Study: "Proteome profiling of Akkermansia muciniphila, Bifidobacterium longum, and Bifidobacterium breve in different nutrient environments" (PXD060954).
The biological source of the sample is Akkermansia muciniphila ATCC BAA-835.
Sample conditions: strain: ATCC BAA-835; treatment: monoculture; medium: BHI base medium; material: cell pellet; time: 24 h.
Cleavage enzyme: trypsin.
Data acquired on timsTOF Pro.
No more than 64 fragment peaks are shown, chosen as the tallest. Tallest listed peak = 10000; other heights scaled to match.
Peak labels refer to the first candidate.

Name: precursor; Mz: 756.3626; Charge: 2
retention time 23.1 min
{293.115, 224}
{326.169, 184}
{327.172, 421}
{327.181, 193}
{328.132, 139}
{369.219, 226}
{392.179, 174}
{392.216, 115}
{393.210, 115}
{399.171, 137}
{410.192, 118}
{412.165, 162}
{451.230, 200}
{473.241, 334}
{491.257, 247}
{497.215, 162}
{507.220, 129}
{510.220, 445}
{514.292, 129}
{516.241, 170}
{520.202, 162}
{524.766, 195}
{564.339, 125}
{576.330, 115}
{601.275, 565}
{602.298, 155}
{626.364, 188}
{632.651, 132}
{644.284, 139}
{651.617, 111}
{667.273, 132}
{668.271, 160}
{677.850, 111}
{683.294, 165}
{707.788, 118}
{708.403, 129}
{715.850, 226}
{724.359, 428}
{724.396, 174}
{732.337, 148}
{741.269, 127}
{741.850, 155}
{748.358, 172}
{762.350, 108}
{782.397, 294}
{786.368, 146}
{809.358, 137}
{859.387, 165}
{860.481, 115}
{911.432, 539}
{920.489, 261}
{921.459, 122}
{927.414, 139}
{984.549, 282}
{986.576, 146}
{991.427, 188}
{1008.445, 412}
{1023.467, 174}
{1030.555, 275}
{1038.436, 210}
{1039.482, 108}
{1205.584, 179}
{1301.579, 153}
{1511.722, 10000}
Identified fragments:
y_6	782.397
y_7	911.432
y_8	1039.482
y_10	1301.579
b_3	326.169
b_4	473.241
b_8	1008.445
b_7-H2O	859.387
b_8-NH3	991.427
precursor-CH4SO++	724.359
precursor	1511.722
Ranking:
#1 PIDFQEFMIM(ox)PK | leaning
Observed mass: 1510.711 Da